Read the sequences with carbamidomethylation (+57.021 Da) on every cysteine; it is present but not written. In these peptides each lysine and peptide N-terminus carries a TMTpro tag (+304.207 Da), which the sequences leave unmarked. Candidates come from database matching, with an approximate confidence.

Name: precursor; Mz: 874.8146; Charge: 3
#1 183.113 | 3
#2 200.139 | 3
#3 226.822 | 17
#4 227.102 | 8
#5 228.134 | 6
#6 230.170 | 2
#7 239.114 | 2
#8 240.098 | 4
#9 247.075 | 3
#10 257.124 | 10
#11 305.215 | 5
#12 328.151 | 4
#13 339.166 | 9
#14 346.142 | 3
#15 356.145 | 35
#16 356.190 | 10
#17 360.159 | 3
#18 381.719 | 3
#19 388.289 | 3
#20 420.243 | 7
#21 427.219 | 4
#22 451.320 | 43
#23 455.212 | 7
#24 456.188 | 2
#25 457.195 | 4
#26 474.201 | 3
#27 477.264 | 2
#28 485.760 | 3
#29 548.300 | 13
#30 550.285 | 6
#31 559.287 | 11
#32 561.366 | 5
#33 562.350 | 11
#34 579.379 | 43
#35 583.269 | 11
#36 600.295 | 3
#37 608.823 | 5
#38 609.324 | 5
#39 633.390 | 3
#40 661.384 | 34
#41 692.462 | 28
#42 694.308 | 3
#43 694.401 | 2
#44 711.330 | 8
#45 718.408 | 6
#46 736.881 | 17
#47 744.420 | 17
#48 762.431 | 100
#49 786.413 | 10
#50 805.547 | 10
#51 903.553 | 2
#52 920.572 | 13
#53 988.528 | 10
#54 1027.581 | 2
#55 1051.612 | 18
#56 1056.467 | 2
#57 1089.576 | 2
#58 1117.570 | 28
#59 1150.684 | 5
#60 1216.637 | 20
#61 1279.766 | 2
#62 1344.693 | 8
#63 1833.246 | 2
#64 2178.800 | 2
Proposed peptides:
1) DGALTPEEVQQVMDLLQK [0.99]
Mods: only the fixed ones | Chemical formula: C102[13C]14H194N24[15N]4O37S | Calculated monoisotopic mass: 2621.4231 Da | Precursor error: -0.4 ppm | Intensity explained: 81% | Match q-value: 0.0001 | Precursor neutral mass: 2621.422 Da | Residues the ladder does not order: P6-E7
What each peak is: int. VQ-CO = 200.139, int. PE = 227.102, int. VQ = 228.134, int. MD = 247.075, int. QQ = 257.124, intact tag = 305.215, int. TPE = 328.151, int. VMD = 346.142, int. PEE = 356.145, int. VQQ = 356.190, int. MDL = 360.159, b1 = 420.243, y1 = 451.320, int. PEEV = 455.212, int. TPEE = 457.195, int. QVMD = 474.201, b2 = 477.264, b3 = 548.300, y2-H2O = 561.366, y2-NH3 = 562.350, y2 = 579.379, int. PEEVQ = 583.269, a4 = 633.390, b4 = 661.384, y3 = 692.462, int. PEEVQQ = 711.330, b5-H2O = 744.420, b5 = 762.431, y4 = 805.547, y5-NH3 = 903.553, y5 = 920.572, b7 = 988.528, y6 = 1051.612, a8 = 1089.576, b8 = 1117.570, y7 = 1150.684, b9 = 1216.637, b10 = 1344.693

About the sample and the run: Digestion of the proteins employed trypsin. Acquisition instrument: Orbitrap Fusion Lumos.